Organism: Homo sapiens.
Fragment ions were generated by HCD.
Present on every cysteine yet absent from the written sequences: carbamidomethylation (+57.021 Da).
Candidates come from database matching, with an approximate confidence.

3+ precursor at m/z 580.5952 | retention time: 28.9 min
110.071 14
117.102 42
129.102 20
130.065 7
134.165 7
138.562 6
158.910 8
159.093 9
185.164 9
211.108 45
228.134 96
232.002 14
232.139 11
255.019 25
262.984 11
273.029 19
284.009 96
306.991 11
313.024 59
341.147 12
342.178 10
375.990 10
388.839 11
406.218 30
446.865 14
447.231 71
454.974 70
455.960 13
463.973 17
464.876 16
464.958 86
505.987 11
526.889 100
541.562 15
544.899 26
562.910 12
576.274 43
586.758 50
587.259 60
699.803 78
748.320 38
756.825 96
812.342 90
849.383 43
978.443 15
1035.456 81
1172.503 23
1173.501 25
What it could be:
1) VQNPEHGESWESQGR, probability 99%
Modified residues: none
Molecular formula: C72H106N24O27
Theoretical neutral mass: 1738.7659 Da
Error: -1.2 ppm
From protein: Zinc finger protein with KRAB and SCAN domains 4 (ZKSCAN4, Q969J2)
Location: 459-473
Protein's organism: Homo sapiens
Order not fixed by the main ion series: V1-Q2, P4-E5, G7-E8, S9-W10, S12-Q13, G14-R15
Peak assignments: 110.071: imm. H | 159.093: imm. W | 211.108: b2-NH3 | 228.134: b2 | 232.139: y2 | 341.147: NPE internal | 342.178: b3 | 447.231: y4 | 576.274: y5 | 586.758: y10 2+ | 587.259: y10 2+ 13C | 699.803: y12 2+ | 748.320: y13-NH3 2+ | 756.825: y13 2+ | 812.342: y14-NH3 2+ | 849.383: y7 | 1035.456: y9 | 1172.503: y10 | 1173.501: y10 13C